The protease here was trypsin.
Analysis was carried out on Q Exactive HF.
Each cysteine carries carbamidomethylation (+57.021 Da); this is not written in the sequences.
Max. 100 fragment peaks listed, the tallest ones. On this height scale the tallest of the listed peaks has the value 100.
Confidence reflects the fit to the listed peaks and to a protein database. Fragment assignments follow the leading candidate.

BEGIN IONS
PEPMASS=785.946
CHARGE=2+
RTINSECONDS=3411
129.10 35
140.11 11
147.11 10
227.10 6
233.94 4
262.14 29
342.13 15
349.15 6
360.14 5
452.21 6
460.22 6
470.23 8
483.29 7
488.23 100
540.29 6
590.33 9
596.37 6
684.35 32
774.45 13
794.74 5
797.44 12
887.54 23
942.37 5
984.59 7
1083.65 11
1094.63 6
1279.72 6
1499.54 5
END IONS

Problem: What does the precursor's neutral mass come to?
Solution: 1569.877 Da, obtained as 2 × (m/z − 1.00728).

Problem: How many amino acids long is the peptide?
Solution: Residue count: 13.

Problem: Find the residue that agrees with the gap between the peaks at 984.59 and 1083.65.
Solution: The gap amounts to 99.06; the matching residue is valine (V) at residue mass 99.07.

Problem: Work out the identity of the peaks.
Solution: 129.10 is y1-H2O; 147.11 is y1; 227.10 is PE internal; 262.14 is y2; 342.13 is PED internal; 349.15 is YNA internal; 460.22 is b4-NH3; 470.23 is y4-H2O; 483.29 is NALK(prop) internal; 488.23 is y4; 590.33 is b5; 684.35 is y6; 774.45 is b6; 797.44 is y7; 887.54 is b7; 984.59 is b8; 1083.65 is b9; 1094.63 is y9; 1279.72 is y11

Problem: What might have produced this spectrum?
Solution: KYNALK(prop)IPVPEDK [high, 90%]

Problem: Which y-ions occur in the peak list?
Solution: y1, y2, y4, y6, y7, y9 and y11.